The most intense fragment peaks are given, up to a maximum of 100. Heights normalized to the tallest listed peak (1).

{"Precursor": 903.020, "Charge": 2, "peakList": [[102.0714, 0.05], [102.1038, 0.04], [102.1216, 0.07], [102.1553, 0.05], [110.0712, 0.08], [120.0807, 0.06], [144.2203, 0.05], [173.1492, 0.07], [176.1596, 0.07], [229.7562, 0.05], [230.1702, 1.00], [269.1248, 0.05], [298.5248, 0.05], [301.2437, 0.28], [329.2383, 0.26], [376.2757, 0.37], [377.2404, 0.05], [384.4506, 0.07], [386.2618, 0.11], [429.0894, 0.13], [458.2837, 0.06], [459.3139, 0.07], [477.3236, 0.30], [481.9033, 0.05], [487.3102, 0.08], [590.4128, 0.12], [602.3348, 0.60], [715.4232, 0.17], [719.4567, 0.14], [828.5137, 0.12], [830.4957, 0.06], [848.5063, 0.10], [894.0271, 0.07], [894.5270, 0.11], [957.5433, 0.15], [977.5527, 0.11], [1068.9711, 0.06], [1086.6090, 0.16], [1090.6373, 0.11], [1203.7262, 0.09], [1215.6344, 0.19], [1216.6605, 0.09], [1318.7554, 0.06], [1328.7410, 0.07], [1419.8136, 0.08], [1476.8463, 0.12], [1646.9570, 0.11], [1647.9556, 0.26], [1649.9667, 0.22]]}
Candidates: {"(+229.16)-VGTDLLEEEITK(+229.16)": "99%"}
Modified residues: a TMT 6/10/11-plex tag on the N-terminus and a TMT 6/10/11-plex tag on K12 | Theoretical neutral mass: 1804.0235 Da | Matched intensity: 73% | Precursor neutral mass: 1804.025 Da
Peak labels: 376.2757 -> y1, 477.3236 -> y2, 590.4128 -> y3, 719.4567 -> y4, 848.5063 -> y5, 977.5527 -> y6, 1090.6373 -> y7, 1203.7262 -> y8, 1318.7554 -> y9, 1419.8136 -> y10, 329.2383 -> b1, 386.2618 -> b2, 487.3102 -> b3, 602.3348 -> b4, 715.4232 -> b5, 828.5137 -> b6, 957.5433 -> b7, 1086.6090 -> b8, 1215.6344 -> b9, 1328.7410 -> b10, 830.4957 -> y5-18, 301.2437 -> a1, 459.3139 -> a3, 894.0271 -> precursor-18^2, 894.5270 -> precursor-17^2, 230.1702 -> intact tag

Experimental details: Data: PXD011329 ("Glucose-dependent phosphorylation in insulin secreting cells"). The sample was taken from Rattus norvegicus. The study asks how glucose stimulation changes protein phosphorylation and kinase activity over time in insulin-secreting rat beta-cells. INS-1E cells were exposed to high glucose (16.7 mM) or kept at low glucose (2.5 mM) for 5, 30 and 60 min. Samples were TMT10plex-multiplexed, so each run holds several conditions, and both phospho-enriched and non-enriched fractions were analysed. Sample details: strain: INS-1E; material: cell lysate; medium: Krebs-Ringer bicarbonate HEPES buffer; multiplexed conditions: high glucose 16.7 mM and low glucose 2.5 mM at 5, 30 and 60 min. The peptides result from digestion with trypsin. The instrument used was LTQ Orbitrap Elite.